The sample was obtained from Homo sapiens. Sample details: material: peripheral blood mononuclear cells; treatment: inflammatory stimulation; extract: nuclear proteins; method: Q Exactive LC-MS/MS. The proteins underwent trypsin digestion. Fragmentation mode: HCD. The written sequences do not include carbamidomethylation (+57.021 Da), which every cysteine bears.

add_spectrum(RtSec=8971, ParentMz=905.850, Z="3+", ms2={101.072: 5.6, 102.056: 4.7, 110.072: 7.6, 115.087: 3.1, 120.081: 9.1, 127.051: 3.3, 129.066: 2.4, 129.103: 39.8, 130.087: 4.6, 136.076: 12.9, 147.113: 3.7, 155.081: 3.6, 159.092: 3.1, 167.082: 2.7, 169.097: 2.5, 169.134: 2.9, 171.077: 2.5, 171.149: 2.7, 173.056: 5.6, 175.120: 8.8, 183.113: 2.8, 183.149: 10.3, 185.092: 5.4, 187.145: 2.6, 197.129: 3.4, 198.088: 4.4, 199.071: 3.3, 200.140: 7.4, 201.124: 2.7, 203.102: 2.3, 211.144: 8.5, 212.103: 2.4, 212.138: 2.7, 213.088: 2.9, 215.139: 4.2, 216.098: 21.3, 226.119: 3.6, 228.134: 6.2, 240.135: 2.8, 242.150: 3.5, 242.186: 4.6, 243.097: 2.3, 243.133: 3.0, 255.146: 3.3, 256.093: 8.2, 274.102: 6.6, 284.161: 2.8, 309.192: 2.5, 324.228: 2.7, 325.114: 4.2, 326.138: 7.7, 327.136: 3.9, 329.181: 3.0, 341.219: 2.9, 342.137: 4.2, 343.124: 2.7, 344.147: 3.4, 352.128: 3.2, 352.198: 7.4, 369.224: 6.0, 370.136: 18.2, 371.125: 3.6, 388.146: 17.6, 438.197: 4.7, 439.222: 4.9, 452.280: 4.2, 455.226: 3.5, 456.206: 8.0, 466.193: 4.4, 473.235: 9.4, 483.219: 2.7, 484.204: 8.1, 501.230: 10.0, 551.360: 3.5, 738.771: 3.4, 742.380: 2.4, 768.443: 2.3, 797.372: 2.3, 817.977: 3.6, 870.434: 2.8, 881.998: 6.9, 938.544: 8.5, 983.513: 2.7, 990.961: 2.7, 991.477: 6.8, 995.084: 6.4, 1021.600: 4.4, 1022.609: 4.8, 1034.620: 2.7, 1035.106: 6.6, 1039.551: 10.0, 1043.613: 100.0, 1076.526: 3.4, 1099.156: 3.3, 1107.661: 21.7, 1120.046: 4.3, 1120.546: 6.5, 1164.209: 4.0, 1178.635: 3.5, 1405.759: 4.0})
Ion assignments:
- y(1)+, 175.120
- y(3)+, 369.224
- y(10)+, 1039.551
- y(14)++, 768.443
- y(15)++, 817.977
- y(16)++, 881.998
- y(17)++, 938.544
- y(18)++, 995.084
- y(19)++, 1043.613
- y(20)++, 1107.661
- y(21)++, 1164.209
- b(2)+, 173.056
- b(3)+, 274.102
- b(4)+, 388.146
- b(5)+, 501.230
- y(2)-NH3+, 255.146
- y(3)-NH3+, 352.198
- y(11)-NH3+, 1178.635
- y(13)-NH3+, 1405.759
- y(19)-H2O++, 1034.620
- y(19)-NH3++, 1035.106
- y(20)-NH3++, 1099.156
- b(3)-H2O+, 256.093
- b(4)-H2O+, 370.136
- b(4)-NH3+, 371.125
- b(5)-H2O+, 483.219
- b(5)-NH3+, 484.204
- a(5)+, 473.235
- int. SP-H2O, 167.082
- int. PI-CO, 183.149
- int. SP, 185.092
- int. IT-CO, 187.145
- int. IT-H2O, 197.129
- int. TN-H2O, 198.088
- int. NI-CO, 200.140
- int. TT, 203.102
- int. PI, 211.144
- int. IT, 215.139
- int. TN, 216.098
- int. NI, 228.134
- int. LQ, 242.150
- int. IK, 242.186
- int. PIL, 324.228
- int. TNI, 329.181
- int. LQV, 341.219
- int. PILQV, 551.360
- immonium Q, 101.072
Match: GDTNIKPILQVINIRPITTGNSPPR with an M+1 precursor
Confidence: 0.90
Molecular formula: C119H204N36O36; Theoretical neutral mass: 2713.5239 Da; Explained intensity: 62%